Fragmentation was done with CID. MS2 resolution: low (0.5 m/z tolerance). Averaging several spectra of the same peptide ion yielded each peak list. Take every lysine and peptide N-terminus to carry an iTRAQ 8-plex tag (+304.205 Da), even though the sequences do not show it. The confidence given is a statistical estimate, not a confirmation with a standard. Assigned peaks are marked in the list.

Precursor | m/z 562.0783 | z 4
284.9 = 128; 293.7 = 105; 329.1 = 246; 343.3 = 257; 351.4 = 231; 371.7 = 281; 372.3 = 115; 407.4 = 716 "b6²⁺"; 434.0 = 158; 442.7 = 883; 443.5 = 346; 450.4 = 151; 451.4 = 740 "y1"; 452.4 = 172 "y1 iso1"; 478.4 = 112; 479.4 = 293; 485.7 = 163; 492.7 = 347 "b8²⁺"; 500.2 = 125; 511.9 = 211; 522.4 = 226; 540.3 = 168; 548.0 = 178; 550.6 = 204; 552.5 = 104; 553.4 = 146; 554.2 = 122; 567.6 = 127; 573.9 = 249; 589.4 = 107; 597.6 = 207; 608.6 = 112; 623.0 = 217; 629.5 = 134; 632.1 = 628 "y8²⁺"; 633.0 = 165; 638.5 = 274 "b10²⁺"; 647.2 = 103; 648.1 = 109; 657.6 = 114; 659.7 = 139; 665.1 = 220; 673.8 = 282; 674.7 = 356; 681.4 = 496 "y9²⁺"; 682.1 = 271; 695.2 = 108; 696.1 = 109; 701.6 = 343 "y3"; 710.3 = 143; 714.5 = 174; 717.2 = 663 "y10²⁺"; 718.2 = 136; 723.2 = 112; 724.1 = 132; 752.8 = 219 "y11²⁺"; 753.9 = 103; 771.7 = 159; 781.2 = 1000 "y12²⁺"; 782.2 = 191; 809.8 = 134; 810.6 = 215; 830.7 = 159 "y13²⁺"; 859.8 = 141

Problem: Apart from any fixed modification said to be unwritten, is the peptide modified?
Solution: The answer is no.

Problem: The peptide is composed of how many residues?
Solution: The peptide is 16 residues long.

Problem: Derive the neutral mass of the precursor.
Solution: 2244.284 Da, i.e. (m/z − 1.00728) × 4.

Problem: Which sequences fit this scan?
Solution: HSGVGAAVEYAVVHLK (very high)

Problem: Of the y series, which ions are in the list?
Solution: y1, y3, y8, y9, y10, y11, y12 and y13.